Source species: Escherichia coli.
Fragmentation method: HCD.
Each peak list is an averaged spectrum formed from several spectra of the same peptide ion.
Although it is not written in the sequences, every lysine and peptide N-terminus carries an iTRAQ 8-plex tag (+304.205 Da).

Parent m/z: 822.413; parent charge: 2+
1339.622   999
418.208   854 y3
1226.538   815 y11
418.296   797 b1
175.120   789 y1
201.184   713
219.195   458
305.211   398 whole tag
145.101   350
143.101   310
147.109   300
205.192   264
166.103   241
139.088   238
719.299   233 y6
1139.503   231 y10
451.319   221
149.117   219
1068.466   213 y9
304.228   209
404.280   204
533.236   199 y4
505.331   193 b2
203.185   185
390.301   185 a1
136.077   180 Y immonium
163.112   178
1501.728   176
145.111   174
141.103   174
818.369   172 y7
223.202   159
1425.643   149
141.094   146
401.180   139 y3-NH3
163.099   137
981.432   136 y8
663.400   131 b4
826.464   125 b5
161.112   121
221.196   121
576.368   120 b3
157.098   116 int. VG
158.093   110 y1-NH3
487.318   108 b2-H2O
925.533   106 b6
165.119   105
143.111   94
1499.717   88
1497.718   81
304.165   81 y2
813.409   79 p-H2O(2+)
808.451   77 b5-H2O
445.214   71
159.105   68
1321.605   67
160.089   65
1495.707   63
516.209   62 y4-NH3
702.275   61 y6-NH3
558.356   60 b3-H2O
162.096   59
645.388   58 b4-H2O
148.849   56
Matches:
1) LSASYVGEDNER (prob. 99%)
Modified residues: only the fixed ones; Chemical formula: C62[13C]7H110N19[15N]O26; Theoretical neutral mass: 1642.8105 Da; Share of listed intensity explained: 48%; Bonds covered: 10 of 11; Protein match: Threonine--tRNA ligase (thrS, P0A8M3); Protein positions: 493-504; Organism: Escherichia coli